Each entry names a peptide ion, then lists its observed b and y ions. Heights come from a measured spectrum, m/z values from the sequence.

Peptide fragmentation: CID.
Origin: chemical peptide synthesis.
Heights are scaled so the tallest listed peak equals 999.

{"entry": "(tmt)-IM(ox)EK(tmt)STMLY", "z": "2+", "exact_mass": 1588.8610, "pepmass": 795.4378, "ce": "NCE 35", "peak_mz": [343.2543, 426.2057, 486.2753, 488.7987, 490.2897, 527.2534, 532.3148, 550.7966, 582.8386, 614.2854, 619.3323, 648.3588, 704.9008, 971.5433, 1063.6222, 1100.5859, 1164.6699, 1247.6213, 1295.7103], "i": [140, 20, 20, 60, 20, 20, 50, 120, 230, 50, 90, 879, 999, 150, 10, 50, 20, 100, 10], "label": ["b1", "y3", "y6 2+", "b4 2+", "b2", "y4", "b5 2+", "y7 2+", "b6 2+", "y5", "b3", "b7 2+", "b8 2+", "y6", "b5", "y7", "b6", "y8", "b7"]}

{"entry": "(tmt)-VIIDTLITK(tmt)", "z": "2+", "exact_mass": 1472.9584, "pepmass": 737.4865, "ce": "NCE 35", "peak_mz": [329.2386, 376.2757, 442.3227, 477.3234, 516.8287, 555.4067, 573.3708, 590.4075, 670.4337, 703.4915, 771.4814, 804.5392, 884.5654, 919.5662, 997.6495, 1032.6503, 1098.6971, 1145.7343], "i": [430, 460, 420, 509, 20, 190, 20, 470, 999, 220, 160, 929, 350, 500, 350, 430, 290, 569], "label": ["b1", "y1", "b2", "y2", "y7 2+", "b3", "y8 2+", "y3", "b4", "y4", "b5", "y5", "b6", "y6", "b7", "y7", "b8", "y8"]}

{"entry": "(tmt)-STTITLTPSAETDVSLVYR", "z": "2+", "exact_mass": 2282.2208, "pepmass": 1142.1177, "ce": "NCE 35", "peak_mz": [418.2499, 519.2976, 576.7984, 632.3817, 637.3668, 719.3646, 733.4293, 736.4352, 846.5134, 851.4622, 882.9725, 947.5611, 952.5098, 1044.6139, 1081.5524, 1131.6459, 1152.5895, 1202.6830, 1239.6216, 1331.7256, 1336.6743, 1432.7733, 1437.7220, 1547.8002, 1550.8060, 1646.8687, 1651.8538, 1733.9006, 1764.9379, 1846.9847, 1865.9855, 1946.0531, 1967.0332], "i": [50, 130, 10, 210, 50, 50, 280, 370, 320, 50, 20, 649, 90, 40, 90, 20, 30, 30, 30, 50, 999, 20, 460, 180, 120, 60, 300, 20, 80, 20, 20, 30, 20], "label": ["b2", "b3", "y10 2+", "b4", "y5", "y13 2+", "b5", "y6", "b6", "y7", "y16 2+", "b7", "y8", "b8", "y9", "b9", "y10", "b10", "y11", "b11", "y12", "b12", "y13", "b13", "y14", "b14", "y15", "b15", "y16", "b16", "y17", "b17", "y18"]}

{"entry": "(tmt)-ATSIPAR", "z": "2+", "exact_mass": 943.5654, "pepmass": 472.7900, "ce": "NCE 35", "peak_mz": [175.1190, 228.6501, 246.1561, 272.1661, 301.2073, 343.2088, 402.2550, 456.2929, 489.2870, 543.3250, 602.3711, 644.3726, 699.4238, 770.4610], "i": [360, 10, 30, 60, 250, 150, 90, 250, 290, 120, 999, 350, 80, 529], "label": ["y1", "y4 2+", "y2", "y5 2+", "b1", "y3", "b2", "y4", "b3", "y5", "b4", "y6", "b5", "b6"]}

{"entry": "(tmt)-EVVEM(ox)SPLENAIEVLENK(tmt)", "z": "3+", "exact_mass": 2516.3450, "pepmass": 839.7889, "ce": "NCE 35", "peak_mz": [359.2128, 376.2757, 416.2605, 458.2812, 480.7818, 490.3187, 537.3239, 557.3496, 572.8424, 619.3613, 629.8638, 686.3922, 694.3851, 732.4453, 750.9272, 799.4536, 831.5137, 916.4873, 920.4597, 960.5563, 981.0086, 1073.6404, 1130.5964, 1144.6775, 1258.7205, 1259.6390, 1373.6820, 1444.7191, 1557.8032, 1686.8458], "i": [62, 437, 21, 104, 104, 750, 42, 312, 21, 999, 146, 167, 62, 541, 83, 125, 208, 42, 187, 333, 62, 104, 125, 21, 62, 146, 21, 62, 83, 42], "label": ["b1", "y1", "y5 2+", "b2", "y6 2+", "y2", "y7 2+", "b3", "y8 2+", "y3", "y9 2+", "b4", "y10 2+", "y4", "y11 2+", "y12 2+", "y5", "y14 2+", "b6", "y6", "y15 2+", "y7", "b8", "y8", "y9", "b9", "b10", "b11", "b12", "b13"]}

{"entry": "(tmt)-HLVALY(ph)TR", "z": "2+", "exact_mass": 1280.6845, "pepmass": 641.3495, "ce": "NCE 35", "peak_mz": [276.1666, 316.6438, 325.7130, 367.2291, 382.2550, 458.2386, 480.3132, 503.7699, 519.1963, 554.2937, 579.3816, 632.2803, 650.4187, 703.3174, 763.5027, 802.3859, 915.4700, 1006.5324, 1107.5801], "i": [40, 30, 80, 699, 30, 30, 789, 80, 220, 50, 969, 809, 290, 959, 340, 949, 999, 160, 150], "label": ["y2", "y4 2+", "b4 2+", "b1", "b5 2+", "y7 2+", "b2", "b6 2+", "y3", "b7 2+", "b3", "y4", "b4", "y5", "b5", "y6", "y7", "b6", "b7"]}

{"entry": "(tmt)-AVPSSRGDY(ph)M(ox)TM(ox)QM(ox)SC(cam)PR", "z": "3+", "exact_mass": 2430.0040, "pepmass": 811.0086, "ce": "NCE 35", "peak_mz": [272.1717, 301.2073, 333.6385, 400.2757, 414.2505, 432.2024, 442.7612, 471.1855, 497.3285, 500.2747, 519.2344, 521.7094, 584.3605, 595.2271, 621.7895, 666.2698, 671.3926, 695.3072, 716.7419, 745.8311, 774.2554, 794.3284, 802.7661, 819.3488, 827.4937, 880.8167, 883.3781, 884.5151, 924.3326, 941.3638, 956.8958, 967.8487, 999.5421, 1000.4117, 1016.3751, 1042.4115, 1065.9093, 1080.4271, 1128.9535, 1189.4469, 1242.5718, 1432.4766, 1547.5034, 1604.5249], "i": [100, 170, 10, 360, 270, 70, 80, 30, 20, 999, 150, 20, 80, 70, 160, 110, 90, 110, 100, 200, 140, 400, 190, 20, 20, 30, 130, 50, 40, 50, 50, 100, 70, 60, 300, 50, 80, 70, 40, 20, 20, 110, 10, 30], "label": ["y2", "b1", "y5 2+", "b2", "b6 2+", "y3", "b7 2+", "y7 2+", "b3", "b8 2+", "y4", "y8 2+", "b4", "y9 2+", "b9 2+", "y5", "b5", "b10 2+", "y10 2+", "b11 2+", "y11 2+", "y6", "y12 2+", "b12 2+", "b6", "y13 2+", "b13 2+", "b7", "y14 2+", "y7", "b14 2+", "y15 2+", "b8", "b15 2+", "y16 2+", "y8", "y17 2+", "b16 2+", "b17 2+", "y9", "b9", "y10", "y11", "y12"]}

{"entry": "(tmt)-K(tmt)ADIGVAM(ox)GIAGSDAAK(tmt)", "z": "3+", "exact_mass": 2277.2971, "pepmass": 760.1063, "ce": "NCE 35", "peak_mz": [376.2757, 387.2497, 424.7374, 443.7917, 447.3128, 472.3025, 481.2794, 509.7902, 518.3500, 521.8367, 557.3552, 583.3079, 587.4281, 630.8729, 633.3769, 658.4652, 659.3837, 715.9257, 720.4089, 751.4443, 773.4922, 777.4304, 779.9550, 823.4710, 846.4454, 848.4675, 880.9845, 886.5762, 916.5031, 943.5977, 952.0216, 961.5516, 1018.5731, 1042.6661, 1113.7032, 1165.6084, 1236.6455, 1260.7386, 1317.7601, 1430.8441, 1505.8195], "i": [239, 328, 15, 30, 209, 89, 15, 15, 373, 224, 45, 30, 45, 373, 224, 373, 447, 999, 268, 611, 89, 805, 194, 209, 15, 984, 447, 60, 283, 45, 164, 75, 179, 119, 89, 45, 45, 30, 15, 30, 45], "label": ["y1", "b3 2+", "y7 2+", "b4 2+", "y2", "b5 2+", "y8 2+", "y9 2+", "y3", "b6 2+", "b7 2+", "y10 2+", "b1", "b8 2+", "y4", "b2", "b9 2+", "b10 2+", "y5", "b11 2+", "b3", "y6", "b12 2+", "b13 2+", "y16 2+", "y7", "b14 2+", "b4", "b15 2+", "b5", "b16 2+", "y8", "y9", "b6", "b7", "y10", "y11", "b8", "b9", "b10", "y14"]}

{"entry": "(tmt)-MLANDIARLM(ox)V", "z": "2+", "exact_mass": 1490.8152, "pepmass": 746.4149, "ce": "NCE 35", "peak_mz": [361.2107, 474.2948, 545.3318, 557.8157, 605.3439, 614.3577, 687.8754, 718.4280, 774.4017, 887.4858, 1018.5350, 1131.6190], "i": [125, 125, 125, 250, 125, 125, 999, 999, 999, 250, 125, 125], "label": ["b1", "b2", "b3", "b8 2+", "y5", "b9 2+", "b10 2+", "y6", "b5", "b6", "y9", "y10"]}

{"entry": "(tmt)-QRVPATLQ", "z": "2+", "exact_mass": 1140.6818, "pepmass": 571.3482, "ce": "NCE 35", "peak_mz": [260.1605, 355.7292, 358.2288, 361.2082, 391.2477, 392.7374, 432.2453, 441.7716, 498.3136, 514.3299, 529.2980, 613.3983, 628.3665, 710.4510, 781.4882, 784.4676, 882.5359, 995.6199], "i": [60, 40, 50, 20, 50, 10, 80, 410, 999, 180, 190, 130, 40, 20, 70, 60, 140, 220], "label": ["y2", "b4 2+", "b1", "y3", "b5 2+", "y7 2+", "y4", "b6 2+", "b7 2+", "b2", "y5", "b3", "y6", "b4", "b5", "y7", "b6", "b7"]}

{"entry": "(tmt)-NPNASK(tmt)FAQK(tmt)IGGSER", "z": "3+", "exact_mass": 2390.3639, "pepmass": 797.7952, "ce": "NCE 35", "peak_mz": [344.2131, 441.2659, 448.2150, 488.2929, 505.2365, 535.8216, 552.3221, 555.3088, 587.8407, 609.3558, 618.3206, 626.3459, 644.8743, 661.3749, 708.9036, 840.0038, 883.5199, 887.5326, 919.0385, 944.0746, 972.5853, 975.5784, 976.0599, 1001.0961, 1024.5863, 1044.6121, 1070.6359, 1103.6371, 1109.1334, 1174.6742, 1217.7042, 1288.7413, 1321.7426], "i": [170, 10, 10, 20, 70, 40, 10, 20, 30, 50, 50, 20, 40, 20, 70, 40, 70, 90, 60, 70, 30, 50, 30, 20, 999, 40, 10, 50, 370, 30, 10, 10, 40], "label": ["b1", "b2", "y4", "y7 2+", "y5", "b6 2+", "y8 2+", "b3", "y9 2+", "b7 2+", "y6", "b4", "b8 2+", "y10 2+", "b9 2+", "y11 2+", "y12 2+", "b10 2+", "y13 2+", "b11 2+", "b12 2+", "y7", "y14 2+", "b13 2+", "y15 2+", "b14 2+", "b6", "y8", "b15 2+", "y9", "b7", "b8", "y10"]}